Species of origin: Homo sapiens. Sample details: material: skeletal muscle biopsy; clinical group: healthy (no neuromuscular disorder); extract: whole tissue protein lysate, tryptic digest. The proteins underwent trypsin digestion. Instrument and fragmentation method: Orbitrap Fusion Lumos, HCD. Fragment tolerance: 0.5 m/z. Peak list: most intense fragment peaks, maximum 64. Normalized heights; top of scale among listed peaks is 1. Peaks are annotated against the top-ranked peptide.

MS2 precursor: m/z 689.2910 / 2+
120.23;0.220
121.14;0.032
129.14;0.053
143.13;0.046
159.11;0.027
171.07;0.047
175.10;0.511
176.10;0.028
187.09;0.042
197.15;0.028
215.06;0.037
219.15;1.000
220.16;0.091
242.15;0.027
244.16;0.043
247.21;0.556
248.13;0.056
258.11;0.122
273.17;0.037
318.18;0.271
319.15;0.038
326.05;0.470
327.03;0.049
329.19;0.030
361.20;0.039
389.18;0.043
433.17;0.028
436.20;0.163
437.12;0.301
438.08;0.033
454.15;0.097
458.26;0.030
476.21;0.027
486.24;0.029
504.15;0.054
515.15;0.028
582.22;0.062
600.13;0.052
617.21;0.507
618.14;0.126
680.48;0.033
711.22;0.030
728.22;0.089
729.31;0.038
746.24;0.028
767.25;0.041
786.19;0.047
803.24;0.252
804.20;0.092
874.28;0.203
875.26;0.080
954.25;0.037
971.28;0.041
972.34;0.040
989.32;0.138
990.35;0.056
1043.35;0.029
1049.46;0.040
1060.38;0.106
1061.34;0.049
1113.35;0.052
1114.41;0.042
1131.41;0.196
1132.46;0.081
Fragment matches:
- 175.10: y1
- 326.05: y2
- 454.15: y3
- 617.21: y4
- 746.24: y5
- 803.24: y6
- 874.28: y7
- 989.32: y8
- 1060.38: y9
- 1131.41: y10
- 247.21: b2
- 318.18: b3
- 389.18: b4
- 504.15: b5
- 436.20: y3-H2O
- 437.12: y3-NH3
- 600.13: y4-NH3
- 728.22: y5-H2O
- 786.19: y6-NH3
- 971.28: y8-H2O
- 1043.35: y9-NH3
- 1113.35: y10-H2O
- 486.24: b5-H2O
- 219.15: a2
- 361.20: a4
- 476.21: a5
- 438.08: y3-NH3 isotope
- 618.14: y4 isotope
- 804.20: y6 isotope
- 875.26: y7 isotope
- 990.35: y8 isotope
- 1061.34: y9 isotope
- 1132.46: y10 isotope
Hits:
#1 FVAADAGEYQC(+47.98)R 90%
Modified residues: trioxidation on C11; Molecular formula: C57H84N16O22S; Theoretical neutral mass: 1376.5667 Da; Precursor mass error: +0.6 ppm; Bond coverage: 10 of 11; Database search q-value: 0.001; Neutral mass: 1376.567 Da